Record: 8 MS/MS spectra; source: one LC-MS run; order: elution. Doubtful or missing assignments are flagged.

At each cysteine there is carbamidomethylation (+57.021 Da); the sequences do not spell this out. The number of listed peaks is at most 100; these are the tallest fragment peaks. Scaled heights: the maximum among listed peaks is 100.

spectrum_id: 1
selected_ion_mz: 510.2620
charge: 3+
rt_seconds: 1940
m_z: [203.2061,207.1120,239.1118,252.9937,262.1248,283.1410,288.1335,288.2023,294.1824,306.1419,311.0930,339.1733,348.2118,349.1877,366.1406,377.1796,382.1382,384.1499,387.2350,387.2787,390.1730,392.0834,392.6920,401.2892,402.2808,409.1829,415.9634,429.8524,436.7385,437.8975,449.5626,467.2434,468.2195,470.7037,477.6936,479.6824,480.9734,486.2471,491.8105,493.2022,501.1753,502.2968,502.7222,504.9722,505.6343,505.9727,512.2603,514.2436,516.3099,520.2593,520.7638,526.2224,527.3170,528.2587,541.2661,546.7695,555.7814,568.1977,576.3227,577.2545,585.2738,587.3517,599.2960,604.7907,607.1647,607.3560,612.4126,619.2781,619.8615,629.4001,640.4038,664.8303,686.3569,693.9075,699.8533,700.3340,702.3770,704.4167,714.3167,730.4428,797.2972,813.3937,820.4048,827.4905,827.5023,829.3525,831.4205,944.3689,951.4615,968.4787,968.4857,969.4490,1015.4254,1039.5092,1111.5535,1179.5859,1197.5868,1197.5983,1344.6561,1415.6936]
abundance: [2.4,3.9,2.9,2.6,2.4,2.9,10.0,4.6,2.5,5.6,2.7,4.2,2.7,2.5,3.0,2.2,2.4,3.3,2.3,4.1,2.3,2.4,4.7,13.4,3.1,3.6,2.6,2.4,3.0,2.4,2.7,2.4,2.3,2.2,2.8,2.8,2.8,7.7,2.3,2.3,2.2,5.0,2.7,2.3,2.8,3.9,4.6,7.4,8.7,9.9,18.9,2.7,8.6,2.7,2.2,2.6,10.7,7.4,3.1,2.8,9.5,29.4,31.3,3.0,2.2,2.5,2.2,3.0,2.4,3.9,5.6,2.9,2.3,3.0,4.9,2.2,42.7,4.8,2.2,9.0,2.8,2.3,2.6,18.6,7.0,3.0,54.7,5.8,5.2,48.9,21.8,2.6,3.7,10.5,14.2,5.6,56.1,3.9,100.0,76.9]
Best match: IAFSAAHEDADIIR [high, 99%]
Modified residues: none | Error: -2.6 ppm
Annotation: y2 (288.2023) | y5(2+) (294.1824) | AFSA internal (377.1796) | HED internal (382.1382) | y3 (401.2892) | AAHE internal (409.1829) | y4 (516.3099) | y9(2+) (520.2593) | y10-18(2+) (546.7695) | y10(2+) (555.7814) | y5 (587.3517) | y11(2+) (599.2960) | y6 (702.3770) | y7 (831.4205) | y8-17 (951.4615) | y8 (968.4787) | y9 (1039.5092) | y11-18 (1179.5859) | y11 (1197.5868) | y12 (1344.6561) | y13 (1415.6936)

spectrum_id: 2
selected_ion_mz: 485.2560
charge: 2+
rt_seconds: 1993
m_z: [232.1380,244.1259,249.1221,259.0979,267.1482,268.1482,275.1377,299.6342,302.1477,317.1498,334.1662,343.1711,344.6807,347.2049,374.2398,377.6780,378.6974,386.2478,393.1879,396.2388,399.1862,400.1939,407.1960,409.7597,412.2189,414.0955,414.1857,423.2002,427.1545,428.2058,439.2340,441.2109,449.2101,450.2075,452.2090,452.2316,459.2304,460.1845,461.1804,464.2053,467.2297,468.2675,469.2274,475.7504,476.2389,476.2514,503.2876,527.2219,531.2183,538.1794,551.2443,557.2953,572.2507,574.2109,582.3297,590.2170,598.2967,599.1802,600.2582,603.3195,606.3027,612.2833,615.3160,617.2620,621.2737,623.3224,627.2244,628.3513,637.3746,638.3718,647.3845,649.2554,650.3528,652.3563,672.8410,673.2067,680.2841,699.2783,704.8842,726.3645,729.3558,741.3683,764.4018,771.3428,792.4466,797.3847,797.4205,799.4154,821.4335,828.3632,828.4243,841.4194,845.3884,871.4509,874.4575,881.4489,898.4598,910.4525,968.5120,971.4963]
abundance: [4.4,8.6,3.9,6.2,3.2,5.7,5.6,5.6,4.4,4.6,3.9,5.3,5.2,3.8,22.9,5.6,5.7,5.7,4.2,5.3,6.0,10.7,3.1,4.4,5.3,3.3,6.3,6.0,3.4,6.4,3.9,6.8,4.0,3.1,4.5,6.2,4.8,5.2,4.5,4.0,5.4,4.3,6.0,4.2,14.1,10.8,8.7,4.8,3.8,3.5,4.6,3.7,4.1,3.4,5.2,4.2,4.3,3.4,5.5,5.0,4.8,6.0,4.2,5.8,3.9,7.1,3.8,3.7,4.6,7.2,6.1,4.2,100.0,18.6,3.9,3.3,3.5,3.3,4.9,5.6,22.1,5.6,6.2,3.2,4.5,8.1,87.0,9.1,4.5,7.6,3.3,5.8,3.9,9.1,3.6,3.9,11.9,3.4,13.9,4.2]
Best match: ATFFEGGIK [high, 99%]
Modified residues: none | Error: +0.7 ppm
Annotation: b3-18 (302.1477) | y4 (374.2398) | a4 (439.2340) | b4 (467.2297) | prec-18(2+) (476.2514) | y5 (503.2876) | y6 (650.3528) | y7 (797.4205) | y8-17 (881.4489) | y8 (898.4598)

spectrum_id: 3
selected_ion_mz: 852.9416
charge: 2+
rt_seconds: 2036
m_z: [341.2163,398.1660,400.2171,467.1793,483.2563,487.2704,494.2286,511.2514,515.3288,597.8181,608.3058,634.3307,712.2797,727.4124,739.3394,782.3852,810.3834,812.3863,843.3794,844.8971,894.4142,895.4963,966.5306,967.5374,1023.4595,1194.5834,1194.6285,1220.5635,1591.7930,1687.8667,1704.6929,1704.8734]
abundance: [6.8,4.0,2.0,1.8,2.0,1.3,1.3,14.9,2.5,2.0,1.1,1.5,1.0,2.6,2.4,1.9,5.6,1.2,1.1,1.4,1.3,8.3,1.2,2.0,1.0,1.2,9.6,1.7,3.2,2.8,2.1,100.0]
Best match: LPDGQPMAPAPDVAVAR [fairly high, 90%]
Modified residues: none | Error: +1.3 ppm
Annotation: VAVA internal (341.2163) | PDGQ internal (398.1660) | a5 (483.2563) | b5-17 (494.2286) | b5 (511.2514) | y5 (515.3288) | y12(2+) (597.8181) | b6 (608.3058) | y7 (727.4124) | b7 (739.3394) | a8 (782.3852) | b8 (810.3834) | y9 (895.4963) | y10 (966.5306) | y12 (1194.6285) | y16 (1591.7930) | prec (1704.8734)

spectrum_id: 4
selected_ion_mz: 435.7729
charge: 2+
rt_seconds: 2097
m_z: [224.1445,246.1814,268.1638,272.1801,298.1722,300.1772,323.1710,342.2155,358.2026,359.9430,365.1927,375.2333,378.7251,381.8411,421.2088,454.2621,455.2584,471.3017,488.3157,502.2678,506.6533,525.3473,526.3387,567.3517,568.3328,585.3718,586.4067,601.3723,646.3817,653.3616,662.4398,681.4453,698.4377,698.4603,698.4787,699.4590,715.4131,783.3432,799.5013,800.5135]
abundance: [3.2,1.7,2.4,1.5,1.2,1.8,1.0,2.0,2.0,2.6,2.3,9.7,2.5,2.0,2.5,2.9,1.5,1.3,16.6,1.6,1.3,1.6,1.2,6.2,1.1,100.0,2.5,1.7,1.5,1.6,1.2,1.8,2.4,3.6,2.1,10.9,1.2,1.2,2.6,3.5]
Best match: ATLPLSIR [high, 99%]
Modified residues: none | Error: -2.5 ppm
Annotation: b3-18 (268.1638) | y3-17 (358.2026) | y3 (375.2333) | y4 (488.3157) | y5-18 (567.3517) | y5 (585.3718) | y6 (698.4603) | y7 (799.5013)

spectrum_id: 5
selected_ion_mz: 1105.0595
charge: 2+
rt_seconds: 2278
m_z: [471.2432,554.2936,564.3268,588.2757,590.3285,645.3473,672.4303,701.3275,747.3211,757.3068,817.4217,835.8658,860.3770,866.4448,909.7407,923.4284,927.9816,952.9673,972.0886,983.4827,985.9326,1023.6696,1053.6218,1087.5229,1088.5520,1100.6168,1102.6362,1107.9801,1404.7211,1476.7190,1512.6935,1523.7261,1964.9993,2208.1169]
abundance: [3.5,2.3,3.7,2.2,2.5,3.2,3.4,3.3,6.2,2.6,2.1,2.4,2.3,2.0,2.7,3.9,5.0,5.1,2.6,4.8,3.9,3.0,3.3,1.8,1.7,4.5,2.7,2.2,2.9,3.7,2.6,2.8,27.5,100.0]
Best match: MLPVFGYDDAPHGHAEVILK [fairly high, 90%]
Modified residues: none | Error: +0.3 ppm
Annotation: b6 (645.3473) | y6 (672.4303) | b16-18(2+) (860.3770) | b8 (923.4284) | y10 (1100.6168) | y18 (1964.9993)

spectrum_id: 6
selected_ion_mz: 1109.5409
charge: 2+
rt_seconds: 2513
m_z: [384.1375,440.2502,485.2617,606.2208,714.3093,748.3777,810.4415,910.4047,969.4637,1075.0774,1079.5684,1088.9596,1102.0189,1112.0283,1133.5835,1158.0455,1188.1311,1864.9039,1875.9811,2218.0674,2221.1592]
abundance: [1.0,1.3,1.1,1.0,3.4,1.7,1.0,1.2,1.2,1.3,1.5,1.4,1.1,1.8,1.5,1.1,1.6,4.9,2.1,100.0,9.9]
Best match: FPQPEDQGLEEQGLLAGFDK [low, 60%]
Annotation: b6 (714.3093) | prec (2218.0674)

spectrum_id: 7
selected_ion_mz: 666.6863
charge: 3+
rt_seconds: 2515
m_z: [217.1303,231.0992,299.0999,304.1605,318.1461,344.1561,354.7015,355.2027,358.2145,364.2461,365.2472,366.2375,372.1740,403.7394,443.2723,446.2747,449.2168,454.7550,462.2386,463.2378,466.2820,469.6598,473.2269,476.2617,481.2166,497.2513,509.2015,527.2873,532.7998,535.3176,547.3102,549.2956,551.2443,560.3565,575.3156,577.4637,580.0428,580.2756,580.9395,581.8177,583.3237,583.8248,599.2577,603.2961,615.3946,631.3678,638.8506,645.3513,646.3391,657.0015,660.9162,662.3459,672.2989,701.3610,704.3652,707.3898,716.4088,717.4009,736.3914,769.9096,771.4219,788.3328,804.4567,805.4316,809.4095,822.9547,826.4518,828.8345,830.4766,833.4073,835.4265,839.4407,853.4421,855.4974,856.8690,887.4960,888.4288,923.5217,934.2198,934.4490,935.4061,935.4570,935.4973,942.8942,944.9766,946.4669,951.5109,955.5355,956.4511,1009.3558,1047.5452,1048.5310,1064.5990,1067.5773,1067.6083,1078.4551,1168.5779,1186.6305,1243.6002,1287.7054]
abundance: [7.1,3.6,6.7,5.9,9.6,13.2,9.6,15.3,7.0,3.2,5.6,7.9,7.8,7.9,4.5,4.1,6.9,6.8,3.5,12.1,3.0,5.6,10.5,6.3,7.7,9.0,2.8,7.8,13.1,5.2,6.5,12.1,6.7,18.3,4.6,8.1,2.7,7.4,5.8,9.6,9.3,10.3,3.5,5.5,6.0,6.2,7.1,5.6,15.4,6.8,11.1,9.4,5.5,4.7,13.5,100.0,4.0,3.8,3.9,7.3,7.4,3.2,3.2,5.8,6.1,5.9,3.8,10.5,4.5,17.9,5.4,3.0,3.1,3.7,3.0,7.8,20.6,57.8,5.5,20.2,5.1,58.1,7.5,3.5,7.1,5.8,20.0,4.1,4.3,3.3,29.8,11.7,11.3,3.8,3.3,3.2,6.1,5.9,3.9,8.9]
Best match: LLHPVM[+15.9949]PFITEELWEK [high, 99%]
Modified residues: oxidation on M6 | Error: +1.9 ppm
Annotation: PFI internal (358.2145) | b4-18 (443.2723) | y3 (462.2386) | ITEE internal (473.2269) | b8(2+) (476.2617) | b9(2+) (532.7998) | b5 (560.3565) | y4 (575.3156) | b10(2+) (583.3237) | b10(2+) iso1 (583.8248) | b11-18(2+) (638.8506) | prec-64(3+) (645.3513) | y10(2+) (646.3391) | y5 (704.3652) | b6 (707.3898) | b7 (804.4567) | y13-17(2+) (809.4095) | y6 (833.4073) | a8 (923.5217) | y7 (934.4490) | b8 (951.5109) | y8 (1047.5452) | b9 (1064.5990)

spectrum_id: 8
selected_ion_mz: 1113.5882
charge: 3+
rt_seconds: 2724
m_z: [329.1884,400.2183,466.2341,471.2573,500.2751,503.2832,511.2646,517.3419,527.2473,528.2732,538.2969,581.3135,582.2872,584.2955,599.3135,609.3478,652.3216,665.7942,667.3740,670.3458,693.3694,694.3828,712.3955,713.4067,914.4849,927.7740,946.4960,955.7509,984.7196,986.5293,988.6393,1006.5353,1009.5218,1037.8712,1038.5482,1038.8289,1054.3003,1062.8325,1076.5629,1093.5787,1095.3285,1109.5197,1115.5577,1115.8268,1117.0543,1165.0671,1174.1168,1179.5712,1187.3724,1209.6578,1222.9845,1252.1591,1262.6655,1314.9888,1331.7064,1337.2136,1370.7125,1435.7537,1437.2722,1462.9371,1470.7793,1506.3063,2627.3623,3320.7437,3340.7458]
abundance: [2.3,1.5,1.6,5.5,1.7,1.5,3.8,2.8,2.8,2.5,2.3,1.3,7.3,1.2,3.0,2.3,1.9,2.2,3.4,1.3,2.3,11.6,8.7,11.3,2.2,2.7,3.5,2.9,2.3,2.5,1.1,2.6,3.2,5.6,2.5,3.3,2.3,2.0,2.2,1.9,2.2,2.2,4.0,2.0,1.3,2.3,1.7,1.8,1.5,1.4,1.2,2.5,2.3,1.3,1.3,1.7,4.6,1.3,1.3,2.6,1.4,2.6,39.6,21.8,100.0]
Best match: NLTAAGALPIAITDNLNFGSPEKPETMGQIVR [low, 60%]
Annotation: b3 (329.1884) | b4 (400.2183) | b5 (471.2573) | b6 (528.2732) | b7-18 (581.3135) | b7-17 (582.2872) | b7 (599.3135) | b8-18 (694.3828) | b8 (712.3955) | y30(3+) (1037.8712) | y20(2+) (1117.0543) | y21-17(2+) (1165.0671) | y25(2+) (1370.7125) | y24 (2627.3623)

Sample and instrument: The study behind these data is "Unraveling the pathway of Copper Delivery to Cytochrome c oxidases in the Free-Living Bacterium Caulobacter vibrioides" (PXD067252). Material from Caulobacter vibrioides NA1000 was analysed. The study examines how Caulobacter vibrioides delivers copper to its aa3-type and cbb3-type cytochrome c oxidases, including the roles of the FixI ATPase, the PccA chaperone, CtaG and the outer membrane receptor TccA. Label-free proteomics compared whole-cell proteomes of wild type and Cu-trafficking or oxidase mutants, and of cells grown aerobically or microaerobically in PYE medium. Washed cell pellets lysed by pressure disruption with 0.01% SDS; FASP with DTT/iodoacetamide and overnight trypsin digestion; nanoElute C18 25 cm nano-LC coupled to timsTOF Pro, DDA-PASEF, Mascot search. Recorded for this sample: strain: NA1000; material: whole cells. Proteins were proteolysed with trypsin. Acquired on timsTOF Pro.